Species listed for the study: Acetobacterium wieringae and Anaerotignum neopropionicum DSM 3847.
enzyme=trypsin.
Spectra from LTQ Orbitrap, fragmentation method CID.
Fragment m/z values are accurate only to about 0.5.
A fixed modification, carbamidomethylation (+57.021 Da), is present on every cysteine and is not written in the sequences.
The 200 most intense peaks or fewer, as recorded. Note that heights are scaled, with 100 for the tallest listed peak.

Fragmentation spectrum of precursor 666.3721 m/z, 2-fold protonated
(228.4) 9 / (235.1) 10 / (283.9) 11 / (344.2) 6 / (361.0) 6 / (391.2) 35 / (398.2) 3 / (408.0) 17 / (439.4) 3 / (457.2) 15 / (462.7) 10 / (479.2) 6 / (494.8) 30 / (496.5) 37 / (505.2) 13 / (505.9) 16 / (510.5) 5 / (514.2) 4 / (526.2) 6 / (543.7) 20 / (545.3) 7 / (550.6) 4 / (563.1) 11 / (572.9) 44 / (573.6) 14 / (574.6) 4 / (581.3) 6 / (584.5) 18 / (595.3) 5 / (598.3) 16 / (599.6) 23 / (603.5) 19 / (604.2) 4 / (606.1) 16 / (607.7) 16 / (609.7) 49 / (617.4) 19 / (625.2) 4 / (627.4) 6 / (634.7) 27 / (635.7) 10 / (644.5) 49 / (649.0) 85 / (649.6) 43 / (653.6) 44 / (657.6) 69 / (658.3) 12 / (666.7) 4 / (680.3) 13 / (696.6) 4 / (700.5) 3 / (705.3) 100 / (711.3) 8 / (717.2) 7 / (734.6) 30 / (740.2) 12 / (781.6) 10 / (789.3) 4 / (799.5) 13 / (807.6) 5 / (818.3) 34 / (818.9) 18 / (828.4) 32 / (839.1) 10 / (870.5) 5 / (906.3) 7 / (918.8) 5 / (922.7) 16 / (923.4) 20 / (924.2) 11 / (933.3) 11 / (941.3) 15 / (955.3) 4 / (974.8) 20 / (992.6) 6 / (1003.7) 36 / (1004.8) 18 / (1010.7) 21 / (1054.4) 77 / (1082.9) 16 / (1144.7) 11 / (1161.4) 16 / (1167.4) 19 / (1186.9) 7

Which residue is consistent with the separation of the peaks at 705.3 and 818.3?
The peaks are 113.0 apart, matching leucine or isoleucine (L/I) with residue mass 113.1.

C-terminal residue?
K = lysine.

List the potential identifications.
* GLGTNALATAAMLK	secure

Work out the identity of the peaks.
| m/z | ion |
|---|---|
| 391.2 | y(3) |
| 514.2 | b(6) |
| 581.3 | y(12)++ |
| 617.4 | y(6)-NH3 |
| 627.4 | b(7) |
| 657.6 | p-H2O++ |
| 680.3 | b(8)-H2O |
| 705.3 | y(7) |
| 799.5 | b(9) |
| 818.3 | y(8) |
| 870.5 | b(10) |
| 923.4 | b(11)-H2O |
| 941.3 | b(11) |
| 1003.7 | y(10) |
| 1004.8 | y(10) 13C |
| 1054.4 | b(12)-H2O |
| 1161.4 | y(12) |

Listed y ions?
y3, y7, y8, y10 and y12.

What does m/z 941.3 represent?
The annotation at m/z 941.3 is b(11), which stands for the first 11 residues (GLGTNALATAA), charge 1+.

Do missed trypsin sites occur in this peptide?
There are none.

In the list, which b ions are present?
b6, b7, b9, b10 and b11.